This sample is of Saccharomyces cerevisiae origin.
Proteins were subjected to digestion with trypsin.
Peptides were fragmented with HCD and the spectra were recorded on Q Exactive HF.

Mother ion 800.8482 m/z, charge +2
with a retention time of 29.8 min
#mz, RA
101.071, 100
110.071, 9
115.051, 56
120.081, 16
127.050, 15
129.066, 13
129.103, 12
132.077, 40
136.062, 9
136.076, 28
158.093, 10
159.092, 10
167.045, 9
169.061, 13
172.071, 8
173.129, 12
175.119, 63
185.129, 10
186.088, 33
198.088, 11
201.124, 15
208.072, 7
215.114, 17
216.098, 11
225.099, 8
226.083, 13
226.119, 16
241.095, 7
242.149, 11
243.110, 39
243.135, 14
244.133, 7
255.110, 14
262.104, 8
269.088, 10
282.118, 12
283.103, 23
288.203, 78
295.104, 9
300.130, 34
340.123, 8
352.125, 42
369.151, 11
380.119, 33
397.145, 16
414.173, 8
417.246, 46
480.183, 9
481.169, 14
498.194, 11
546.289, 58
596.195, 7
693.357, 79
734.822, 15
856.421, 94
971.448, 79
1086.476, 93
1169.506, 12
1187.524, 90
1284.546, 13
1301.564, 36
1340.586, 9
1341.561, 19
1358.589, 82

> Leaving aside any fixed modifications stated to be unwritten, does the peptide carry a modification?
The answer is no.

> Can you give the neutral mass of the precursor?
By the relation M = (m/z − 1.00728) × 2, M is 1599.682 Da.

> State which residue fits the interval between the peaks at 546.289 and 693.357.
The distance between the peaks is 147.068, which fits the residue mass of phenylalanine (F), 147.068.

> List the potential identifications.
GGQGNTDDYFEELR (prob. 0.99)

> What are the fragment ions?
101.071  imm. Q
115.051  b_2
120.081  imm. F
136.076  imm. Y
158.093  y_1-NH3
172.071  int GN
175.119  y_1
186.088  int GQ
198.088  int NT-H2O
215.114  a_3
216.098  int NT
225.099  b_3-H2O
226.083  b_3-NH3
243.110  b_3
243.135  int EL
282.118  b_4-H2O
283.103  b_4-NH3
288.203  y_2
300.130  b_4
397.145  b_5-NH3
414.173  b_5
417.246  y_3
498.194  b_6-NH3
546.289  y_4
693.357  y_5
734.822  y_12-H2O++
856.421  y_6
971.448  y_7
1086.476  y_8
1169.506  y_9-H2O
1187.524  y_9
1284.546  y_10-NH3
1301.564  y_10
1340.586  y_11-H2O
1341.561  y_11-NH3
1358.589  y_11